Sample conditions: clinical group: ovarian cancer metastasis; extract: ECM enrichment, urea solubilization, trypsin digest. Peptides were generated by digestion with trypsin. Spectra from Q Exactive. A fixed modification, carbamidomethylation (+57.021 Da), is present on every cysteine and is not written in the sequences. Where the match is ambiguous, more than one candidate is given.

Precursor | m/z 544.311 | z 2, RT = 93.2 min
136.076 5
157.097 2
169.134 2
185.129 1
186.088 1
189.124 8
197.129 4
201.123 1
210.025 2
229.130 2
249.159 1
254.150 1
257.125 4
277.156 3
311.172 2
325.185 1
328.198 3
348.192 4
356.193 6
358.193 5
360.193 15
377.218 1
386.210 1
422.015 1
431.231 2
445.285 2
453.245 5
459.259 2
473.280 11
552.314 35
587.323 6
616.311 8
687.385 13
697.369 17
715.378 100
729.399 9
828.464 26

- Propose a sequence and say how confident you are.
    VGAGAPVYLAAV (confidence 0.99)

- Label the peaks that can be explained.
  136.076 -> Imm-Y, 157.097 -> b2, 169.134 -> int PV-CO, 185.129 -> int LA, 186.088 -> int GAG, 189.124 -> y2, 197.129 -> int PV, 249.159 -> int YL-CO, 257.125 -> int GAGA, 277.156 -> int YL, 325.185 -> int GAPV, 328.198 -> a5, 348.192 -> int YLA, 356.193 -> b5, 360.193 -> int PVY, 431.231 -> int APVY, 453.245 -> b6, 473.280 -> int PVYL, 552.314 -> b7, 687.385 -> a8, 697.369 -> b8-H2O, 715.378 -> b8, 828.464 -> b9